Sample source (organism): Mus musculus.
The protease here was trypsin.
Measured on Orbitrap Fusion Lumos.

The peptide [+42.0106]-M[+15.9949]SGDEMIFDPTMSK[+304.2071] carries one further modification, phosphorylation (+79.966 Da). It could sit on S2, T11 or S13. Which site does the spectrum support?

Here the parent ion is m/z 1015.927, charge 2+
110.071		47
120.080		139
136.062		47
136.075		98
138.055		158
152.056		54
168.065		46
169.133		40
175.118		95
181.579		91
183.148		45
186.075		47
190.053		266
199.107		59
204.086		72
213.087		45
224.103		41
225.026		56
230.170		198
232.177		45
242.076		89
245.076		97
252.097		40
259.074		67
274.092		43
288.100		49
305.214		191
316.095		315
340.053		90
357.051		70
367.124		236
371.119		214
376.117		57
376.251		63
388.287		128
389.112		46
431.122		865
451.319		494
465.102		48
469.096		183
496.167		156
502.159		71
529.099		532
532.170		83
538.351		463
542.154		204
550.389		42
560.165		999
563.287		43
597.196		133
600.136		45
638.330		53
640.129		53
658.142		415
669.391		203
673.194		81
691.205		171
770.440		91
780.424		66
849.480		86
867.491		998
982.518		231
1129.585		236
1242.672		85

Supporting ion data: b4 at 529.099, b5 at 658.142 and y5 at 867.491. Fit: S2, not T11. b4 at 529.099, y2 at 538.351 and y5 at 867.491 will fit S2 but will not fit S13. The site is S2, and the peptide is written [+42.0106]-M[+15.9949]S[+79.9663]GDEMIFDPTMSK[+304.2071].

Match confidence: firm, 99%
Annotation: [(451.32, "y1"), (538.35, "y2"), (669.39, "y3"), (770.44, "y4"), (867.49, "y5"), (982.52, "y6"), (1129.59, "y7"), (1242.67, "y8"), (190.05, "b1"), (357.05, "b2"), (529.10, "b4"), (658.14, "b5"), (849.48, "y5-18"), (259.07, "b2-98"), (316.10, "b3-98"), (431.12, "b4-98"), (465.10, "b4-64"), (560.17, "b5-98"), (640.13, "b5-18"), (691.21, "b6-98"), (199.11, "PT internal"), (213.09, "DP internal"), (225.03, "S[+79.9663]G internal"), (245.08, "DE internal"), (340.05, "S[+79.9663]GD internal"), (376.12, "DEM internal"), (469.10, "S[+79.9663]GDE internal"), (120.08, "imm F"), (305.21, "tag ion")]